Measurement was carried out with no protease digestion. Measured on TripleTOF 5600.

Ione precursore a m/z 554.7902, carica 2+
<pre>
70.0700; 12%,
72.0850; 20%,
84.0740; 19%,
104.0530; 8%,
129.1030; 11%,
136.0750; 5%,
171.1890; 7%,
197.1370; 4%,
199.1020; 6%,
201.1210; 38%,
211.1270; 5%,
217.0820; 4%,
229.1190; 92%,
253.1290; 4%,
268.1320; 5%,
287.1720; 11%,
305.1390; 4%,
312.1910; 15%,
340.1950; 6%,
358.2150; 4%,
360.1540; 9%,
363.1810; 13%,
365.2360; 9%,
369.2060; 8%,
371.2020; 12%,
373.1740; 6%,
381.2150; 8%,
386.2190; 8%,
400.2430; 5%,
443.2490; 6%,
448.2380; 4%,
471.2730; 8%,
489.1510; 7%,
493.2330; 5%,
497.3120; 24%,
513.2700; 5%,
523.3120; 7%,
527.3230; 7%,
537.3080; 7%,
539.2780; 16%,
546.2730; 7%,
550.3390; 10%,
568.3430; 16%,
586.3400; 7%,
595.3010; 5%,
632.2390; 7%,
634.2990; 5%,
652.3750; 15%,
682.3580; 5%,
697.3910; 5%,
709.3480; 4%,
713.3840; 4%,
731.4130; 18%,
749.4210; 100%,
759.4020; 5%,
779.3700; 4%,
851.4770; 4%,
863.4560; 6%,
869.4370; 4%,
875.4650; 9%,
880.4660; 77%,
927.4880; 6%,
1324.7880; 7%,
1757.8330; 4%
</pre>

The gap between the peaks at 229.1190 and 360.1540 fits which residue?
The gap amounts to 131.0350; the matching residue is methionine (M) at residue mass 131.0405.

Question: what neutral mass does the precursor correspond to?
That works out to 1107.566 Da: (m/z − 1.00728) × 2.

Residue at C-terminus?
Residue: tyrosine (Y).

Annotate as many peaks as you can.
381.2150,y3
539.2780,y5
652.3750,y6
749.4210,y7
880.4660,y8
229.1190,b2
360.1540,b3
927.4880,b9
731.4130,y7-18
201.1210,a2
546.2730,precursor-17^2
287.1720,int(TGK)
312.1910,int(PLT)
497.3120,int(PLTGK)
568.3430,int(PLTGKA)
104.0530,M immonium
136.0750,Y immonium

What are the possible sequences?
VEMPLTGKAY [0.99]

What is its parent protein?
Splicing factor Cactin (CACTIN, Q8WUQ7), residues 623 to 632.

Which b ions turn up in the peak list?
b2, b3 and b9.